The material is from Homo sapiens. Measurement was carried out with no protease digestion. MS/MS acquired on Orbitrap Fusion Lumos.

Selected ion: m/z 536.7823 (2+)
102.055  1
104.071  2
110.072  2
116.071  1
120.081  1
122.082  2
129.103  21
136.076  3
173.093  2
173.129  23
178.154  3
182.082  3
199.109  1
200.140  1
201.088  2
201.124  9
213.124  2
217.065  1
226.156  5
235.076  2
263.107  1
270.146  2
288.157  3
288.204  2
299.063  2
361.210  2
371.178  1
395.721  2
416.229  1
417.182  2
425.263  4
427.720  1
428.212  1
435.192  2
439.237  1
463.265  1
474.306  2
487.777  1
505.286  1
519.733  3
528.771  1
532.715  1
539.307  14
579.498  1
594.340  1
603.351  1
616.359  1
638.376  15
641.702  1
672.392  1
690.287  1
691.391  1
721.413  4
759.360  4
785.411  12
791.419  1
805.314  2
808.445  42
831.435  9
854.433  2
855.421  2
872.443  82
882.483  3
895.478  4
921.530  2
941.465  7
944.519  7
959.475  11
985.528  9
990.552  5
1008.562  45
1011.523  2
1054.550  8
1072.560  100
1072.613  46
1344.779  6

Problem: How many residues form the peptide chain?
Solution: Length: 9 residues.

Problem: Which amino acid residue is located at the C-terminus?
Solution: Residue: leucine or isoleucine (L/I).

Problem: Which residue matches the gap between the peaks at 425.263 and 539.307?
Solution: The gap equals 114.044 and corresponds to asparagine (N), which has a residue mass of 114.043.

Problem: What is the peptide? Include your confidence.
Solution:
- SLSM[+15.9949]VNHRL | very high

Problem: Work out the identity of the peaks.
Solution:
m/z 110.072: Imm-H
m/z 173.129: a2
m/z 201.124: b2
m/z 270.146: b3-H2O
m/z 288.157: b3
m/z 288.204: y2
m/z 417.182: b4-H2O
m/z 425.263: y3
m/z 427.720: y7-H2O++
m/z 428.212: y7-NH3++
m/z 435.192: b4
m/z 539.307: y4
m/z 638.376: y5
m/z 721.413: y6-CH4SO
m/z 785.411: y6
m/z 808.445: y7-CH4SO
m/z 854.433: y7-H2O
m/z 855.421: y7-NH3
m/z 872.443: y7
m/z 921.530: y8-CH4SO
m/z 941.465: b8
m/z 985.528: y8
m/z 1072.560: precursor

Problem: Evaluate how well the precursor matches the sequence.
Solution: The deviation from the calculated m/z of 536.7820 is +0.5 ppm.